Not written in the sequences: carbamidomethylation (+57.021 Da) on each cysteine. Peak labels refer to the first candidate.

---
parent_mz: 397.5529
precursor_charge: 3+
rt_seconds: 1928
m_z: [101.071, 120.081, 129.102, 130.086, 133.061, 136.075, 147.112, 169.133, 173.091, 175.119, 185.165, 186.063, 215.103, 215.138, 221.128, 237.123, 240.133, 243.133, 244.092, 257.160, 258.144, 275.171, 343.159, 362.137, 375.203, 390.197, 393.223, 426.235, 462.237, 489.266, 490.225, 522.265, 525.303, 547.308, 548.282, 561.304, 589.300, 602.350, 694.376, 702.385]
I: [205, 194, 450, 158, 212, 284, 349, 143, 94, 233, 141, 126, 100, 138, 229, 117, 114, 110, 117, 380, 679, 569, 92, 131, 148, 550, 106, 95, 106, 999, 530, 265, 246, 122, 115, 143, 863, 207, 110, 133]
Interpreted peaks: 489.266 y4; 589.300 b5; 258.144 y2-17; 275.171 y2; 390.197 y3; 129.102 y1-18; 257.160 y2-18; 147.112 y1; 525.303 b5-64; 602.350 y5; 101.071 imm. Q; 130.086 y1-17; 375.203 b3; 561.304 a5; 702.385 b6; 362.137 internal-M(+15.99)VD; 244.092 internal-DQ; 215.103 internal-VD; 426.235 b4-64; 343.159 internal-VDQ
Potential peptides:
#1 KM(+15.99)VDVLVDQK (almost certain)
Formula: C51H91N13O17S; Matched intensity: 65%; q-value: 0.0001; Protein match: Fructose-bisphosphate aldolase (AXG93_4542s1060, A0A176W271); Protein positions: 131-140; Organism: Marchantia polymorpha; Order taken from the database: K1-V3, D4-V5

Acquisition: Organism(s): Marchantia polymorpha. Experimental condition: run type: fraction series; material: thallus with rhizoids; pooled conditions: Tak-1, Tak-2, Mpfer-1, Mpmri-1; extract: strong cation exchange fractionation; fraction: SCX fraction 6. Proteolysis: trypsin. The measurements used Q Exactive Plus as the mass spectrometer and HCD for fragmentation.